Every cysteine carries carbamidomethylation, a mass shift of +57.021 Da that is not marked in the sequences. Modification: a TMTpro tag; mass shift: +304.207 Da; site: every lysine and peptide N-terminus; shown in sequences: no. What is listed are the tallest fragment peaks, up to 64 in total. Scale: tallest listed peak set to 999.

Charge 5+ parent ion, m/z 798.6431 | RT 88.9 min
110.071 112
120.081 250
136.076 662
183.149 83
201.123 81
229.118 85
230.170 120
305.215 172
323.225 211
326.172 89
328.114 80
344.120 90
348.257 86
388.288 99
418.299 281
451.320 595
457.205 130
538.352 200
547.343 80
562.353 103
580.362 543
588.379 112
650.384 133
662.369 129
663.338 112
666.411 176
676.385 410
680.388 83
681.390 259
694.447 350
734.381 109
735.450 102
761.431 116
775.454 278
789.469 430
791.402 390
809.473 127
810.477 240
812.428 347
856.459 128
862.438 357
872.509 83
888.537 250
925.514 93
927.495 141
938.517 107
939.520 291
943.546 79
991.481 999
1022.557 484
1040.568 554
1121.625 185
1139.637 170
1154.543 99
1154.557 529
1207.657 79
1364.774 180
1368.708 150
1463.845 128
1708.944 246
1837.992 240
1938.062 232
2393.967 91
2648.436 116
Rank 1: IEEIPLDQVDIDKENEMLITVAHFHK
Conf.: fairly high, 90%
Modifications: only the fixed ones
Elemental formula: C161[13C]21H293N37[15N]6O53S
Precursor mass error: -0.3 ppm
Share of listed intensity explained: 20%
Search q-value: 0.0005
From protein: Ubiquitin carboxyl-terminal hydrolase 7 (Usp7, A0A8I5ZZJ8)
Protein's organism: Rattus norvegicus
Annotated peaks: 110.07 [immonium H], 120.08 [immonium F], 305.22 [whole tag], 418.30 [b1], 451.32 [y1], 547.34 [b2], 588.38 [y2], 676.39 [b3], 735.45 [y3], 789.47 [b4], 872.51 [y4], 943.55 [y5], 2648.44 [y17]

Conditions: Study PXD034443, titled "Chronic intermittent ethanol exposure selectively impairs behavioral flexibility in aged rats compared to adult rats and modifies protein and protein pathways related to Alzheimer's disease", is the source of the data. The sample is from Rattus norvegicus. The sample: material: hippocampus; time: aged (70 weeks old at start); tmt mix: ethanol gavage and water gavage rats; fraction: 1. The peptides come from proteins digested with trypsin. Tandem mass spectra were obtained on Q Exactive HF.